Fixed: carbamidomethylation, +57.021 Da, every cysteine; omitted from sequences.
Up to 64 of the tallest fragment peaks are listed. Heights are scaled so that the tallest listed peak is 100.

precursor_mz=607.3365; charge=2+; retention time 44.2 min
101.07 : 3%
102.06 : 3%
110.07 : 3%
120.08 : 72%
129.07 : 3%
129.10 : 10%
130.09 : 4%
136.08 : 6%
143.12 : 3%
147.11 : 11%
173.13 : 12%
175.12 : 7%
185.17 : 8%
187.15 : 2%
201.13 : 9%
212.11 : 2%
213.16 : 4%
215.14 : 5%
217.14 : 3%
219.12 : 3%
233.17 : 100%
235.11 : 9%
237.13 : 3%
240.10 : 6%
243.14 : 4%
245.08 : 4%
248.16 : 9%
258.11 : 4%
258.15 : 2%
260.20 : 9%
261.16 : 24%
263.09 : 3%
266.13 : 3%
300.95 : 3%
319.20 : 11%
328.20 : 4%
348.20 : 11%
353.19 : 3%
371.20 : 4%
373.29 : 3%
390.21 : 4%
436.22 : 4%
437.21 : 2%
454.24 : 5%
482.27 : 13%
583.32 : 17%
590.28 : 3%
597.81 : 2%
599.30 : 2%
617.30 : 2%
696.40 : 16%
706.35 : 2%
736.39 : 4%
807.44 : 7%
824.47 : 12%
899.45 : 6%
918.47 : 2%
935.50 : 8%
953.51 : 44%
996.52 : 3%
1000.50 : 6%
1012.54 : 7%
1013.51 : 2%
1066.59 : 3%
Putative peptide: FIEQLTYATK
Confidence: 99%
PTMs: none
Elemental formula: C57H88N12O17
Calculated monoisotopic mass: 1212.6390 Da
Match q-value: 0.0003
From protein: Transcription-repair-coupling factor (mfd, A0A2X0SDE7)
Location: 1165-1174
Species: Brochothrix thermosphacta
Order not shown by the fragments: none
Ions assigned: 101.07 immonium Q, 102.06 immonium E, 120.08 immonium F, 129.10 y1-H2O, 130.09 y1-NH3, 136.08 immonium Y, 147.11 y1, 187.15 internal-LT-CO, 215.14 internal-LT, 233.17 a2, 235.11 internal-YA, 240.10 internal-EQ-H2O, 243.14 internal-IE, 248.16 y2, 258.11 internal-EQ, 261.16 b2, 319.20 y3, 353.19 internal-IEQ-H2O, 371.20 internal-IEQ, 390.21 b3, 437.21 internal-TYAT, 482.27 y4, 583.32 y5, 696.40 y6, 807.44 y7-NH3, 824.47 y7, 935.50 y8-H2O, 953.51 y8, 1066.59 y9

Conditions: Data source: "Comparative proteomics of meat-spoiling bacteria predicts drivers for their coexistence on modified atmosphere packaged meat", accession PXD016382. Enzyme: trypsin. The fragmentation method was HCD, and the measurements were made on Q Exactive HF-X.